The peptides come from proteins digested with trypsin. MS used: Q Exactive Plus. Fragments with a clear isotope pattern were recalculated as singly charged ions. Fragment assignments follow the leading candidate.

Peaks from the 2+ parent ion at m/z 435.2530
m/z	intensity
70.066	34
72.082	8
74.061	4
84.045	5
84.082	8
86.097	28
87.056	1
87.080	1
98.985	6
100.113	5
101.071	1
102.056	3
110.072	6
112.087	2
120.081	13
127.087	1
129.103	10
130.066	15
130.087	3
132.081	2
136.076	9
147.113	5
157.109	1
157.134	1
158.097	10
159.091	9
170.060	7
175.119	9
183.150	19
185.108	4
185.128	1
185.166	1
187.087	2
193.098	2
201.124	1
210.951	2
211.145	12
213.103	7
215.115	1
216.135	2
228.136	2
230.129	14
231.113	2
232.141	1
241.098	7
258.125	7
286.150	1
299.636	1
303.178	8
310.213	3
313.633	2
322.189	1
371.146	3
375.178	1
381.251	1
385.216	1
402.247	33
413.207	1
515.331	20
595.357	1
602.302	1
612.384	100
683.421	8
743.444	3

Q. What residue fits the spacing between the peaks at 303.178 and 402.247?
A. A gap of 99.069 fits valine (V), residue mass 99.068.

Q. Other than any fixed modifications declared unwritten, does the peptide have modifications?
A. No.

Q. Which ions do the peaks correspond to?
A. 175.119 y1+ +R, 232.141 y2+ +G, 303.178 y3+ +A, 402.247 y4+ +V, 515.331 y5+ +L, 612.384 y6+ +P, 683.421 y7+ +A, 258.125 b2+ +WA, 157.109 y1-H2O+, 215.115 y2-NH3+, 286.150 y3-NH3+, 385.216 y4-NH3+, 595.357 y6-NH3+, 230.129 a2+, 183.150 int PL-CO, 211.145 int PL, 228.136 int VAG, 310.213 int PLV, 381.251 int APLV, 70.066 imm(P), 72.082 imm(V), 86.097 imm(L/I), 112.087 imm(R-NH3), 159.091 imm(W)

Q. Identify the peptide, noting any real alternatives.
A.
  WAPLVAGR (prob. 99%)

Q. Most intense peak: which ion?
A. Ion: y6+. m/z: 612.384. Corresponds to the last 6 residues (PLVAGR), charge 1+.

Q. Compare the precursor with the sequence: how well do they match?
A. The theoretical m/z is 435.2532, which gives an error of -0.5 ppm.